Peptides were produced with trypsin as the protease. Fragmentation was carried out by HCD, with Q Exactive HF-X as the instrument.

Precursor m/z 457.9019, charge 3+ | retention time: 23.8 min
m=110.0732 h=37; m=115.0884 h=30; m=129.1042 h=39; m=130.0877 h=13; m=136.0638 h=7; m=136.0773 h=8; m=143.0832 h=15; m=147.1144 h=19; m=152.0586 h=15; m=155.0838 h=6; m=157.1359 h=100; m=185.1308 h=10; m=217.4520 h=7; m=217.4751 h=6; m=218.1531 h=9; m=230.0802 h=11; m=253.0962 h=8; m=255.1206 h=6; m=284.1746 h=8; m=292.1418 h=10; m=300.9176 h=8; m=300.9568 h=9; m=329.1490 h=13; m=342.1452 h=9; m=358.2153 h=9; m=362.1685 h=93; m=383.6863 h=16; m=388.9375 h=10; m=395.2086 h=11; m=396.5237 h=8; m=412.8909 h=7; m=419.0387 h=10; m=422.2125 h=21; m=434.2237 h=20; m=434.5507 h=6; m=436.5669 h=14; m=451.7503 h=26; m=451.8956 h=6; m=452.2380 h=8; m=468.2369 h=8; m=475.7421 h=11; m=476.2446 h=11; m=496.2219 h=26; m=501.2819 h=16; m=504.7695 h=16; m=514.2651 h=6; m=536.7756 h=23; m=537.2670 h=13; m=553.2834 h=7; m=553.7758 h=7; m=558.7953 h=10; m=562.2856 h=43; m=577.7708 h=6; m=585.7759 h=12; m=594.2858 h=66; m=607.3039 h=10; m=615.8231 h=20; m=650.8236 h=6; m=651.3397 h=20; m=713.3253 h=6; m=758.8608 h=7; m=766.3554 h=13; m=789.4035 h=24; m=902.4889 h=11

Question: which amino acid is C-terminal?
Residue: lysine (K).

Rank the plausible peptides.
* AIDHLREN[+0.9840]GM[+15.9949]AK - 95%

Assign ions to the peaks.
110.07 H immonium, 129.10 y1-18, 130.09 y1-17, 147.11 y1, 157.14 a2, 185.13 b2, 218.15 y2, 358.22 y4-64, 396.52 y10^3, 422.21 y4, 434.22 y11^3, 436.57 parent-64^3, 451.90 parent-18^3, 468.24 y8^2, 475.74 b8^2, 476.24 b8^2+i, 504.77 y9-64^2, 514.27 internal-LREN[+0.9840], 536.78 y9^2, 562.29 y10-64^2, 577.77 b10^2, 585.78 y10-17^2, 594.29 y10^2, 650.82 y11^2